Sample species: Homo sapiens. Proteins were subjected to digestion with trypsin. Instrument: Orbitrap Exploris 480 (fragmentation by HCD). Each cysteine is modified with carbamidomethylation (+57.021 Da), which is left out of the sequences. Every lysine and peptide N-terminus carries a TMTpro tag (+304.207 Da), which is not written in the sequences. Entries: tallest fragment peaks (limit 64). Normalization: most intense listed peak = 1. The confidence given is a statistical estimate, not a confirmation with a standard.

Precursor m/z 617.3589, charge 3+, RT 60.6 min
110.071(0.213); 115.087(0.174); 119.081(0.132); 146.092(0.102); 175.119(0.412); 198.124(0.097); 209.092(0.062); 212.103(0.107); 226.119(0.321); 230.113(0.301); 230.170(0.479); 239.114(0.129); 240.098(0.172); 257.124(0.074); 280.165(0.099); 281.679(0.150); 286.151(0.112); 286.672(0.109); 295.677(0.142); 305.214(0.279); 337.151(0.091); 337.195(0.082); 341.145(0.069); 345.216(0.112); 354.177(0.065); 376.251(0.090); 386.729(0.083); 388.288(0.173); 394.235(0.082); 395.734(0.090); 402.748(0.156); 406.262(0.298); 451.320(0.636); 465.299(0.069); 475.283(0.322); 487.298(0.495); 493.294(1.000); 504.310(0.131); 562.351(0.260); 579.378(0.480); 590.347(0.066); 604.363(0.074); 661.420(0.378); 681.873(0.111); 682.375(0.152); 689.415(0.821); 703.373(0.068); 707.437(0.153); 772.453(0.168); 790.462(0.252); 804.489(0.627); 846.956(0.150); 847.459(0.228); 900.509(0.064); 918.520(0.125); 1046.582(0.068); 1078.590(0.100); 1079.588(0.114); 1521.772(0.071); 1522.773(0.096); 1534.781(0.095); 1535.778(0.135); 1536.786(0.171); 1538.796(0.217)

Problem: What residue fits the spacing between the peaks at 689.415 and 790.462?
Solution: The gap is 101.047, which matches threonine (T), residue mass 101.048.

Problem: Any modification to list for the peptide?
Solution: No modifications to list.

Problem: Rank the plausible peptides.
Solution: TSPVTQQPQQK
Confidence: almost certain
Close rivals: none close

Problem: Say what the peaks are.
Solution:
| m/z | ion |
|---|---|
| 451.320 | y1 |
| 579.378 | y2 |
| 707.437 | y3 |
| 804.489 | y4 |
| 402.748 | y4++ |
| 406.262 | b1 |
| 493.294 | b2 |
| 590.347 | b3 |
| 689.415 | b4 |
| 790.462 | b5 |
| 918.520 | b6 |
| 1046.582 | b7 |
| 281.679 | y2-NH3++ |
| 394.235 | y4-NH3++ |
| 475.283 | b2-H2O |
| 772.453 | b5-H2O |
| 900.509 | b6-H2O |
| 465.299 | a2 |
| 562.351 | a3 |
| 661.420 | a4 |
| 198.124 | int QP-CO |
| 212.103 | int TQ-H2O |
| 226.119 | int QP |
| 230.113 | int TQ |
| 257.124 | int QQ |
| 354.177 | int QQP |
| 305.214 | intact tag |

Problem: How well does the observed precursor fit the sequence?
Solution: By calculation the m/z is 617.3591, which means an error of -0.3 ppm.

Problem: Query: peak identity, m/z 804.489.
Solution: m/z 804.489 = y4; the last 4 residues (PQQK), charge 1+.

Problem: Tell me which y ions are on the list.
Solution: y1, y2, y3 and y4.

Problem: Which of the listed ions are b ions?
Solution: b1, b2, b3, b4, b5, b6 and b7.